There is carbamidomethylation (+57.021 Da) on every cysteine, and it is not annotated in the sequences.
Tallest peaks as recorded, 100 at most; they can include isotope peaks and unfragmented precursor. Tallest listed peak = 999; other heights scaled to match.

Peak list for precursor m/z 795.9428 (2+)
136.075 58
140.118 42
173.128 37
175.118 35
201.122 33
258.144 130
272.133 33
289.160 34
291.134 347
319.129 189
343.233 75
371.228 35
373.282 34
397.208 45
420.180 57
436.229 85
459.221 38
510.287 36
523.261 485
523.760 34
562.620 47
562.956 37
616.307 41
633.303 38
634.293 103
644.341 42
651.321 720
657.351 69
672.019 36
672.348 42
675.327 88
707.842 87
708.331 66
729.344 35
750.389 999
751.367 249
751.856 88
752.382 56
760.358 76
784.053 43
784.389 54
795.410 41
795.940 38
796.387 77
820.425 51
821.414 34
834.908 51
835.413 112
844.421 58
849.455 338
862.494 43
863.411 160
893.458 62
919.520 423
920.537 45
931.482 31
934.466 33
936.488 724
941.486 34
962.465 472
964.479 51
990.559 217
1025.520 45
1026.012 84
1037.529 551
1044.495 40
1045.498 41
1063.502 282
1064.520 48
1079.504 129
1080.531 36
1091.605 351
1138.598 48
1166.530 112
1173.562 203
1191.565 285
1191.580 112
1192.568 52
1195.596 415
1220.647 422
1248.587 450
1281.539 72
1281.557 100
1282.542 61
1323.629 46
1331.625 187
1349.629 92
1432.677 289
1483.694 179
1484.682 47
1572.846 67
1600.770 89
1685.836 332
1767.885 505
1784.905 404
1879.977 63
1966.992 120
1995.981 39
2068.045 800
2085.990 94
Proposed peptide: SLGIETAGGVM[+15.9949]SVLIK (confidence 80%)
Precursor neutral mass: 1589.871 Da
What each peak is: a(2) = 173.128; b(2) = 201.122; b(3) = 258.144; a(4) = 343.233; b(4) = 371.228; y(3) = 373.282; b(7) = 672.348; parent²⁺ = 795.940; y(8) = 862.494; y(9) = 919.520; y(10) = 990.559; y(11) = 1091.605; y(12) = 1220.647

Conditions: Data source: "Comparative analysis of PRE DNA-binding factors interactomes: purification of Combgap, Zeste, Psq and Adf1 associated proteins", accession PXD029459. Origin (species): Drosophila melanogaster. The protease here was trypsin. The experiment used Orbitrap Fusion Lumos as its mass spectrometer.